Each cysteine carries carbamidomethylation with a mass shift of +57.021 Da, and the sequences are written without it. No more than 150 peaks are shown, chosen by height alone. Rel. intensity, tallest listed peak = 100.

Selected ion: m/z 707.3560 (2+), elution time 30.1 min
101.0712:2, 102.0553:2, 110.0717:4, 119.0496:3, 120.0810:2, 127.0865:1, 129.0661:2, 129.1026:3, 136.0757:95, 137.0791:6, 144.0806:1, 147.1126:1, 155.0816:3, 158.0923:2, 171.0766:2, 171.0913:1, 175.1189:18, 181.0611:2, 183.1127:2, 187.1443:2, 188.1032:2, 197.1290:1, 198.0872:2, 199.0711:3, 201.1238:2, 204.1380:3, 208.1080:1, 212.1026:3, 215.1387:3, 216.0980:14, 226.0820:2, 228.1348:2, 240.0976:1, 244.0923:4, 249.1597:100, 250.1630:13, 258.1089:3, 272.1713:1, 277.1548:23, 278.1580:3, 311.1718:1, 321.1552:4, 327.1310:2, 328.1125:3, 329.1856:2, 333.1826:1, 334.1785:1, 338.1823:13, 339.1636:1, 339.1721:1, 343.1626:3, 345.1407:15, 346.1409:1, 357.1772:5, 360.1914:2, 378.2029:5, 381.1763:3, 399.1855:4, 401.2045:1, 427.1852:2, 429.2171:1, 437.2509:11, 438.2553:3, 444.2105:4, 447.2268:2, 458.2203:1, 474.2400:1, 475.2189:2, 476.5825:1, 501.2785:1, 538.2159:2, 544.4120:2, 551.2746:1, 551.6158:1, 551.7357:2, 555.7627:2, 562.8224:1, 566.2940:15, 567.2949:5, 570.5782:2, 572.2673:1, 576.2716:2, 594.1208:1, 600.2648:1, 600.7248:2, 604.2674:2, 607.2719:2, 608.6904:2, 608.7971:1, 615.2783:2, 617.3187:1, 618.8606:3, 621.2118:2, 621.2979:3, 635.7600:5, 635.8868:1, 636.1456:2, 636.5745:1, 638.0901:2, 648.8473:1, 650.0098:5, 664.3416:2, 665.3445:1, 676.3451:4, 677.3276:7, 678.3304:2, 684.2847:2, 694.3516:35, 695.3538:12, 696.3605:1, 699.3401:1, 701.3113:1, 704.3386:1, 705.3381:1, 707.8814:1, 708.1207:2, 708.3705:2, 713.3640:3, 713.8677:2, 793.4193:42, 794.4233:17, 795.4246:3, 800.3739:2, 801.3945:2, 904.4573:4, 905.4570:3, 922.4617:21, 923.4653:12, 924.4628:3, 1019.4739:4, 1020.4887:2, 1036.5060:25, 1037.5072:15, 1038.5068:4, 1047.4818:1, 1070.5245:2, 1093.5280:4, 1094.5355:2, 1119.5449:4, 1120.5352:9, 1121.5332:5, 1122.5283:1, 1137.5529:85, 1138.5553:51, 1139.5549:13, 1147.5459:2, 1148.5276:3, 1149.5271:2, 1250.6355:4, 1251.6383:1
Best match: YITNEVQEVYR
Confidence: 99%
PTMs: none
Precursor error: +2.7 ppm
Explained intensity: 84%
Bond coverage: 10 of 10
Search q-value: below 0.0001
Neutral mass: 1412.697 Da
Interpreted peaks:
101.07,imm. Q
102.06,imm. E
136.08,imm. Y
137.08,imm. Y 13C
158.09,y1-NH3+
175.12,y1+
187.14,IT-CO internal
188.10,TN-CO internal
197.13,IT-H2O internal
198.09,TN-H2O internal
215.14,IT internal
216.10,TN internal
226.08,NE-H2O internal
228.13,VQ internal
240.10,QE-H2O internal
244.09,NE internal
249.16,a2+
250.16,a2+ 13C
258.11,QE internal
277.15,b2+
278.16,b2+ 13C
321.16,y2-NH3+
327.13,TNE-H2O internal
338.18,y2+
339.16,y5-NH3++
343.16,NEV internal
345.14,TNE internal
346.14,TNE internal 13C
357.18,EVQ internal
360.19,b3-H2O+
378.20,b3+
437.25,y3+
438.26,y3+ 13C
444.21,TNEV internal
474.24,b4-H2O+
475.22,b4-NH3+
566.29,y4+
567.29,y4+ 13C
604.27,b5-NH3+
676.35,y5-H2O+
677.33,y5-NH3+
678.33,y5-NH3+ 13C
694.35,y5+
695.35,y5+ 13C
696.36,y5+ 13C2
793.42,y6+
794.42,y6+ 13C
795.42,y6+ 13C2
904.46,y7-H2O+
905.46,y7-H2O+ 13C
922.46,y7+
923.47,y7+ 13C
924.46,y7+ 13C2
1019.47,y8-NH3+
1036.51,y8+
1037.51,y8+ 13C
1038.51,y8+ 13C2
1119.54,y9-H2O+
1120.54,y9-NH3+
1121.53,y9-NH3+ 13C
1122.53,y9-NH3+ 13C2
1137.55,y9+
1138.56,y9+ 13C
1139.55,y9+ 13C2
1250.64,y10+
1251.64,y10+ 13C

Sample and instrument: The digesting enzyme was trypsin. Precursors were fragmented using HCD; instrument: Q Exactive HF.